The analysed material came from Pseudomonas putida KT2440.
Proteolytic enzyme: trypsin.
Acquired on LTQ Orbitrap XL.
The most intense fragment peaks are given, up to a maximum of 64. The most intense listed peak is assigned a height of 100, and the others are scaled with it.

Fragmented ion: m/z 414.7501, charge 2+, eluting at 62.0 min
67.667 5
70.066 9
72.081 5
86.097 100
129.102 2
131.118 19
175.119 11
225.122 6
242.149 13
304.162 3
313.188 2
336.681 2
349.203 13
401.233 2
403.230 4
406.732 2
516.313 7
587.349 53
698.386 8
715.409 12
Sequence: LQALVER
P(correct): 90%
Also possible: IQALVER, 5%
Mass alone cannot separate the I and L versions.
Modifications: none; Elemental formula: C36H65N11O11; Monoisotopic mass: 827.4865 Da; Precursor mass error: -1.0 ppm; Intensity explained: 85%; Order taken from the database: none
Fragment ions (top candidate): 72.081 (immonium V); 86.097 (immonium L/I); 175.119 (y1+); 225.122 (b2-NH3+); 242.149 (b2+); 304.162 (y2+); 313.188 (b3+); 349.203 (y6-H2O++); 403.230 (y3+); 516.313 (y4+); 587.349 (y5+); 698.386 (y6-NH3+); 715.409 (y6+)